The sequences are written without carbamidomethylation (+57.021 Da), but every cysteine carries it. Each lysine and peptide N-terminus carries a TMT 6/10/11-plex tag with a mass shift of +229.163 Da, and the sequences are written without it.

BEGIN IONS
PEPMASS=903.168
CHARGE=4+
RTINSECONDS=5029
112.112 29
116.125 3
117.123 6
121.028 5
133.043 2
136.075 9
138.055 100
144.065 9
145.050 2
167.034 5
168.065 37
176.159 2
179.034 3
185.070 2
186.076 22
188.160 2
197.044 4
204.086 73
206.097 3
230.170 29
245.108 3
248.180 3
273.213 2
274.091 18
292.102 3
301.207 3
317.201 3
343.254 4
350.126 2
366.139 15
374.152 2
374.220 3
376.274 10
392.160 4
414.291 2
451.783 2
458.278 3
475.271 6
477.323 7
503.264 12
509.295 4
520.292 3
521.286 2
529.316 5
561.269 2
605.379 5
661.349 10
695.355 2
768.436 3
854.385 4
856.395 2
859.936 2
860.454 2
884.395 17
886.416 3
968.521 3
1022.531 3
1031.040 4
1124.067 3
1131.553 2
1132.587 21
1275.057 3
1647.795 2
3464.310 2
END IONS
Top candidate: ALDN(+1548.54)SSLYAEYQTK
Match confidence: 0.90
PTMs: an N-glycan of composition HexNAc3Hex4NeuAc1 on N4; Molecular formula: C145[13C]8H243N23[15N]2O73; Bond coverage: 8 of 13
What each peak is: 136.075 = imm(Y); 138.055 = oxonium HexNAc fragment; 144.065 = oxonium HexNAc fragment; 168.065 = oxonium HexNAc-2H2O; 186.076 = oxonium HexNAc-H2O; 204.086 = oxonium HexNAc; 230.170 = intact tag; 273.213 = a1; 274.091 = oxonium NeuAc-H2O; 292.102 = oxonium NeuAc; 301.207 = b1; 366.139 = oxonium HexHexNAc; 376.274 = y1; 414.291 = b2; 477.323 = y2; 529.316 = b3; 605.379 = y3; 768.436 = y4; 968.521 = y6; 1031.040 = Y0++; 1132.587 = Y1++; 1647.795 = y12

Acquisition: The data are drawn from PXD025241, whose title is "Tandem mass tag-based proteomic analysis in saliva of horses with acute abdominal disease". The biological source of the sample is Equus caballus. Sample conditions: material: saliva; mixed conditions: acute abdominal disease and healthy horses with pooled internal standard. Digestion was done with trypsin. Measured on Q Exactive Plus.